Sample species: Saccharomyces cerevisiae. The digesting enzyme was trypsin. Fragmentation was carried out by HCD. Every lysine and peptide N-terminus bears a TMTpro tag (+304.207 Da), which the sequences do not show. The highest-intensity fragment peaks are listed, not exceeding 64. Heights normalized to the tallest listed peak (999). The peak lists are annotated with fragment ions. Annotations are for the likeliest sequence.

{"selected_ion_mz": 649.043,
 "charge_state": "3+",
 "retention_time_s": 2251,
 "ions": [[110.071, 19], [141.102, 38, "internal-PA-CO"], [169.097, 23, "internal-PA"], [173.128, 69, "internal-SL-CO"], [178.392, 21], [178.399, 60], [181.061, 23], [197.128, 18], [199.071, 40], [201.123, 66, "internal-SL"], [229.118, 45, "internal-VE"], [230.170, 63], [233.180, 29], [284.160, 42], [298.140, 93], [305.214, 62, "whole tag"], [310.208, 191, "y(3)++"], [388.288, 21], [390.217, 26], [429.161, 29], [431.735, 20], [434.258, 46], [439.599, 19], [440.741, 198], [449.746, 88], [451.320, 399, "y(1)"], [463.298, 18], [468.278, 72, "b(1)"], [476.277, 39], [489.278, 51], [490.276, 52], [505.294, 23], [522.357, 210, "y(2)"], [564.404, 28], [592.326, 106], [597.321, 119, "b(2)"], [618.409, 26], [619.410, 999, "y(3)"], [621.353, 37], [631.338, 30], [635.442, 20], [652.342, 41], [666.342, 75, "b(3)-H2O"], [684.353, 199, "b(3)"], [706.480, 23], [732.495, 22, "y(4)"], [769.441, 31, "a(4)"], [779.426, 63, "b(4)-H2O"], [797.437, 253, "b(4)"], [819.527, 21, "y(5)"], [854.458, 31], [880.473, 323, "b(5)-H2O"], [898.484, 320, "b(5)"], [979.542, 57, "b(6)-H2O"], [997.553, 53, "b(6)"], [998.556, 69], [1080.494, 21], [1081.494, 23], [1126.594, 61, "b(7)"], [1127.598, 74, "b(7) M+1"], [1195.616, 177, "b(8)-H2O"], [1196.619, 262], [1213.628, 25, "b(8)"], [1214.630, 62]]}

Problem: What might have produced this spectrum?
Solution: YESLTVESIPAK
Estimated confidence: 99%

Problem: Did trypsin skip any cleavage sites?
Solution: No missed cleavages.